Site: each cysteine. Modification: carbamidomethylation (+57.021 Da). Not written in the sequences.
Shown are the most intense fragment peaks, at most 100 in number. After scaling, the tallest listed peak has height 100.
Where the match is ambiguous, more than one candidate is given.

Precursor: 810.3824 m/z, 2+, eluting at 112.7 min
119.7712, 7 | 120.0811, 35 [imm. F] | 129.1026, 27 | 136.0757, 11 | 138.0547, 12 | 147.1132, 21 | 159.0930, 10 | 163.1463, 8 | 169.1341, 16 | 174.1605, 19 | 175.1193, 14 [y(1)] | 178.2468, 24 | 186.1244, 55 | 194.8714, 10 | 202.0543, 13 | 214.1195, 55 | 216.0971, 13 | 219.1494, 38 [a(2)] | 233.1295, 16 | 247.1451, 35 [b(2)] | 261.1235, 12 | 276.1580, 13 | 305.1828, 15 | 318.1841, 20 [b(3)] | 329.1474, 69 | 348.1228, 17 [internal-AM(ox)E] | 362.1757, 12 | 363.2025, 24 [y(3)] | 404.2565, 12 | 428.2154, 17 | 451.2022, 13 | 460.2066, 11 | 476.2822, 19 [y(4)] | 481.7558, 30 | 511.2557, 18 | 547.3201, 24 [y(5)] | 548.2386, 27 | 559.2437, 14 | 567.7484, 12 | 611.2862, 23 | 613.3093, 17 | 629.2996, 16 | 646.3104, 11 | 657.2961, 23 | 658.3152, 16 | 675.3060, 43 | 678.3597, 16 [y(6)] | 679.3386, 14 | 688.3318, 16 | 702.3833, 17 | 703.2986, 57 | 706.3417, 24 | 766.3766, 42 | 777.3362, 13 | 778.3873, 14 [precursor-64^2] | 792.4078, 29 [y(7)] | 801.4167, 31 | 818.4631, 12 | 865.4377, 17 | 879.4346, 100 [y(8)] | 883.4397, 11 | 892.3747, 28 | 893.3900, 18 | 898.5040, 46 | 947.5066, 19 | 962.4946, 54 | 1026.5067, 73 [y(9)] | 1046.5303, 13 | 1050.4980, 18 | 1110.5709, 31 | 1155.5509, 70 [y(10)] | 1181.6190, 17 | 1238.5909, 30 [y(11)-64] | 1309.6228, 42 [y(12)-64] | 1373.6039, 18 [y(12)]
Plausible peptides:
1) VFAM(ox)EFSNMALTSR (near certain)
Mods: oxidation on M4 | Molecular formula: C70H110N18O22S2 | Monoisotopic mass: 1618.7483 Da | Error: +1.2 ppm | Share of listed intensity explained: 33% | Bond coverage: 11 of 13 | Protein match: Protein arginine N-methyltransferase 1 (prmt-1, Q9U2X0) | Position in protein: 88-101 | Observed mass: 1618.750 Da | Order taken from the database: V1-F2, T12-S13

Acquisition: Sample from Caenorhabditis elegans. Sample details: material: whole body; genotype: wild type; treatment: Escherichia coli OP50 (control); time: 12 h post L4 (young adult); medium: peptone-free medium plates. Peptides were generated by digestion with trypsin. MS instrument: Orbitrap Fusion Lumos | fragmentation: HCD.